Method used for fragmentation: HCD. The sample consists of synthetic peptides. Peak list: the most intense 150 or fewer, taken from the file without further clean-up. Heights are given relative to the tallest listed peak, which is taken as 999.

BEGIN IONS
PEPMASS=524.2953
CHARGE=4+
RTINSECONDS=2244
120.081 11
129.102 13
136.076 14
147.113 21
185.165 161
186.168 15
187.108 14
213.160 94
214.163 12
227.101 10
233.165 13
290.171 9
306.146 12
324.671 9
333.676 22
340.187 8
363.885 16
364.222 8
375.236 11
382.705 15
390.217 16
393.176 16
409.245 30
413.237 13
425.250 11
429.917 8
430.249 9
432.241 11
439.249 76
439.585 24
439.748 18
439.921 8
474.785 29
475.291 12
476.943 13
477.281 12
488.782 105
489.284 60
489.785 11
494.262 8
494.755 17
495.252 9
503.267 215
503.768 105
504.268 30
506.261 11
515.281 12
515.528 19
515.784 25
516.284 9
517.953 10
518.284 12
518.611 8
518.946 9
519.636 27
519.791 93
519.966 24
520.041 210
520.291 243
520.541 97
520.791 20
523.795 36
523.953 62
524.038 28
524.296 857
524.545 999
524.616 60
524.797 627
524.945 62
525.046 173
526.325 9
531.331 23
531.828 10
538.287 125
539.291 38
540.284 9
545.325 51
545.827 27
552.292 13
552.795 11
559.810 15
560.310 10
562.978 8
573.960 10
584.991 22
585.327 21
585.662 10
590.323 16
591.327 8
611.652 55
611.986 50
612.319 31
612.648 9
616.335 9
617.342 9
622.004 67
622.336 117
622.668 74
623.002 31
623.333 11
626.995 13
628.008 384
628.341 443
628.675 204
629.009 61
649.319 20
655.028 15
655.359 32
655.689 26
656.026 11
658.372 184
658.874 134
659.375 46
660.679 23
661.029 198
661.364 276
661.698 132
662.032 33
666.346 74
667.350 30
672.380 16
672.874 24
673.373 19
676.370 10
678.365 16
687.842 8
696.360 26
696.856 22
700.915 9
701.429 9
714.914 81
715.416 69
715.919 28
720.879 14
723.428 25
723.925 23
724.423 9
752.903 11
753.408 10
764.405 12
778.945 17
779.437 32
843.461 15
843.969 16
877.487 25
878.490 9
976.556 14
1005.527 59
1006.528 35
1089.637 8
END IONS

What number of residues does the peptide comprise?
18 residues long.

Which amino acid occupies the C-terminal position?
Lysine (K).

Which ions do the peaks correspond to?
147.113 → y1
409.245 → y3
538.287 → y4
666.346 → y5
333.676 → y5++
779.437 → y6
390.217 → y6++
1005.527 → y8
503.267 → y8++
559.810 → y9++
720.879 → y12++
584.991 → y15+++
628.008 → y16+++
661.029 → y17+++
213.160 → b2
413.237 → b4
526.325 → b5
976.556 → b9
488.782 → b9++
1089.637 → b10
545.325 → b10++
363.885 → b10+++
658.372 → b12++
439.249 → b12+++
714.914 → b13++
476.943 → b13+++
778.945 → b14++
519.636 → b14+++
843.461 → b15++
129.102 → y1-H2O
649.319 → y5-NH3
324.671 → y5-H2O++
494.262 → y8-H2O++
494.755 → y8-NH3++
185.165 → a2
519.791 → p-H2O++++
520.041 → p-NH3++++
524.296 → p++++
227.101 → internal-PE
340.187 → internal-IPE
136.076 → immonium Y
186.168 → a2 iso1
214.163 → b2 iso1
364.222 → b10+++ iso1
439.585 → b12+++ iso1
439.921 → b12+++ iso2
477.281 → b13+++ iso1
489.284 → b9++ iso1
489.785 → b9++ iso2
495.252 → y8-NH3++ iso1
503.768 → y8++ iso1
504.268 → y8++ iso2
519.966 → b14+++ iso1
520.291 → p-NH3++++ iso1
520.541 → p-NH3++++ iso2
520.791 → p-NH3++++ iso3
524.545 → p++++ iso1
524.797 → p++++ iso2
525.046 → p++++ iso3
539.291 → y4 iso1
545.827 → b10++ iso1
560.310 → y9++ iso1
585.327 → y15+++ iso1
585.662 → y15+++ iso2
628.341 → y16+++ iso1
628.675 → y16+++ iso2
629.009 → y16+++ iso3
658.874 → b12++ iso1
659.375 → b12++ iso2
661.364 → y17+++ iso1
661.698 → y17+++ iso2
662.032 → y17+++ iso3
667.350 → y5 iso1
715.416 → b13++ iso1
715.919 → b13++ iso2
843.969 → b15++ iso1
1006.528 → y8 iso1

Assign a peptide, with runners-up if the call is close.
LVEAIKQGHIPELQEYVK
Conf.: 0.99
Alternatives: -

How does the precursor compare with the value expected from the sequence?
The error is 0.0 ppm relative to the theoretical m/z of 524.2953.

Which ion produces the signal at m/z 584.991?
The ion y15+++ gives the peak at m/z 584.991; it corresponds to the last 15 residues (AIKQGHIPELQEYVK), charge 3+.

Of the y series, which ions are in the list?
y1, y3, y4, y5, y6, y8, y9, y12, y15, y16 and y17.

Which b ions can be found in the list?
b2, b4, b5, b9, b10, b12, b13, b14 and b15.